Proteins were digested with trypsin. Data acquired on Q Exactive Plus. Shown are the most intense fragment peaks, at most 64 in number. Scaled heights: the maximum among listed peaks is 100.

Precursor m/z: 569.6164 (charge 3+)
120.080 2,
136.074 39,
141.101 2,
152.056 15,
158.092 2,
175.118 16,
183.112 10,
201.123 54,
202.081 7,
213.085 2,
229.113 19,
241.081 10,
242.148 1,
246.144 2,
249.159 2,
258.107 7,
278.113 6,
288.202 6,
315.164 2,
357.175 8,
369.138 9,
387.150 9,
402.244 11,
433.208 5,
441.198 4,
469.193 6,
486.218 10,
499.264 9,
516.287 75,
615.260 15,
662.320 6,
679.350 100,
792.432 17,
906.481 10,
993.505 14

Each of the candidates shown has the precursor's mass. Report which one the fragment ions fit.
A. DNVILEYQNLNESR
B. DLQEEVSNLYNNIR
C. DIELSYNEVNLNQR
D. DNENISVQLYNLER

The answer is B.

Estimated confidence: 99%
What each peak is: immonium Y (136.074), y1-NH3 (158.092), y1 (175.118), a2 (201.123), internal SN (202.081), internal LQ (242.148), internal QE (258.107), internal YN (278.113), y2 (288.202), internal SNL (315.164), b3 (357.175), internal QEE-H2O (369.138), internal QEE (387.150), y3 (402.244), b4-NH3 (469.193), b4 (486.218), y4-NH3 (499.264), y4 (516.287), b5 (615.260), y5-NH3 (662.320), y5 (679.350), y6 (792.432), y7 (906.481), y8 (993.505)